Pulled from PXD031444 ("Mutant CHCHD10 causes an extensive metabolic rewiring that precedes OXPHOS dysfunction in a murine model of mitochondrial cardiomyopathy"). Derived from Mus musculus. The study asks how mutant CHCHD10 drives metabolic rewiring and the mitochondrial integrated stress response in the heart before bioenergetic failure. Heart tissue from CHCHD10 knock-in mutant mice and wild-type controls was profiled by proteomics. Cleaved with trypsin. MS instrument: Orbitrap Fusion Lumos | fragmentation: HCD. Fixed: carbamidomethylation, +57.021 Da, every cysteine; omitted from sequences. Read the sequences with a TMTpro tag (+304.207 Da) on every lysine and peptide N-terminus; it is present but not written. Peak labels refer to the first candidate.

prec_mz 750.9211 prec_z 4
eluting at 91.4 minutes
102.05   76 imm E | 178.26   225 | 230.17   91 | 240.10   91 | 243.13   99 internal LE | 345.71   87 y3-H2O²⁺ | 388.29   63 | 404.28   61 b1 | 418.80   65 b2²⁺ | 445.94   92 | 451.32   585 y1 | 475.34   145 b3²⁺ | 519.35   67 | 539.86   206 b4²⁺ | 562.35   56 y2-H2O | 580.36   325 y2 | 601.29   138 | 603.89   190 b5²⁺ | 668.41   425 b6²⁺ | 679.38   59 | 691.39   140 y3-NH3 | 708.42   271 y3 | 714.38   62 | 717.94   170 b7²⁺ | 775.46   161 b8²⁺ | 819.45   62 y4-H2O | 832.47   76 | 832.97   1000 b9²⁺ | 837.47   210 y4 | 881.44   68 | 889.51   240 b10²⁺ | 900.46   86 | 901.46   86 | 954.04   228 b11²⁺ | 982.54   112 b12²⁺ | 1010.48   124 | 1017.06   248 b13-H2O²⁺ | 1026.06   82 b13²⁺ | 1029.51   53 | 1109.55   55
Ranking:
1. VKLEQQ[+0.9840]VDDLEGSLEQEK | probable
Mods: deamidation on Q6
Monoisotopic mass: 2999.6484 Da
Matched intensity: 79%
Order not shown by the fragments: none